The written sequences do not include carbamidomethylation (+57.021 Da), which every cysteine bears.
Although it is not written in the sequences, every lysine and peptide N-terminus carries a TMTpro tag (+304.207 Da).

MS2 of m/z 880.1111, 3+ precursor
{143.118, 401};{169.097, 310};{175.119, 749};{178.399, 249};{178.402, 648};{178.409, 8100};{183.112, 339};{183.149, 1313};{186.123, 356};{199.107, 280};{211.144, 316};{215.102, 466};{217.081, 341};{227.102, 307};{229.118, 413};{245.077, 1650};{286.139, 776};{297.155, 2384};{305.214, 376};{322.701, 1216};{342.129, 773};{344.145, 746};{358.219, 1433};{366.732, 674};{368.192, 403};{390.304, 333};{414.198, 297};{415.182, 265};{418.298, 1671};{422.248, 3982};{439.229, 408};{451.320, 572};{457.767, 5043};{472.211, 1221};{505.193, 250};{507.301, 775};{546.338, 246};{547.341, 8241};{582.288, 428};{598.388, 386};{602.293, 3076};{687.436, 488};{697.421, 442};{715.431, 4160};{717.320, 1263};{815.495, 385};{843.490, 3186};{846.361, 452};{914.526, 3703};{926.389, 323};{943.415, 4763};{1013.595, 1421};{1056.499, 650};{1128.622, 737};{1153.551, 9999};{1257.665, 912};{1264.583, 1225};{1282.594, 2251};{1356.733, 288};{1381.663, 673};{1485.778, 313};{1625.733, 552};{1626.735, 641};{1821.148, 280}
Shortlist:
- IEPAQAVDEVEPLPEDYYTR (prob. 99%)
PTMs: only the fixed ones
Formula: C112[13C]7H181N25[15N]2O40
Theoretical neutral mass: 2637.3135 Da
Precursor mass error: -0.8 ppm
Bond coverage: 17 of 19
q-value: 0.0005
Protein's organism: Homo sapiens
Residues whose order the peaks leave open: P3-A4, Y18-T19
Labelled peaks:
| m/z | ion |
|---|---|
| 175.12 | y1 |
| 439.23 | y3 |
| 602.29 | y4 |
| 717.32 | y5 |
| 846.36 | y6 |
| 943.42 | y7 |
| 472.21 | y7^2 |
| 1056.50 | y8 |
| 1153.55 | y9 |
| 1282.59 | y10 |
| 1381.66 | y11 |
| 1625.73 | y13 |
| 418.30 | b1 |
| 547.34 | b2 |
| 715.43 | b4 |
| 843.49 | b5 |
| 914.53 | b6 |
| 1013.60 | b7 |
| 1128.62 | b8 |
| 1257.67 | b9 |
| 1356.73 | b10 |
| 1485.78 | b11 |
| 926.39 | y7-17 |
| 1264.58 | y10-18 |
| 697.42 | b4-18 |
| 390.30 | a1 |
| 687.44 | a4 |
| 815.50 | a5 |
| 169.10 | int PA |
| 183.15 | int PL-28 |
| 199.11 | int EP-28 |
| 211.14 | int PL |
| 215.10 | int VD |
| 217.08 | int DE-28 |
| 227.10 | int EP |
| 229.12 | int EV |
| 245.08 | int DE |
| 286.14 | int AVD |
| 297.16 | int PAQ |
| 342.13 | int PED |
| 344.15 | int VDE |
| 368.19 | int PAQA |
| 414.20 | int QAVD |
| 415.18 | int AVDE |
| 505.19 | int PEDY |
| 582.29 | int PAQAVD |
| 305.21 | intact tag |
| 1626.74 | y13 isotope |

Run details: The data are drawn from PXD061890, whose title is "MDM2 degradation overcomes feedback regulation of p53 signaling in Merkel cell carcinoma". The material is from Homo sapiens. Enzymatic digestion was performed using trypsin. Data were collected with HCD fragmentation on Orbitrap Fusion Lumos.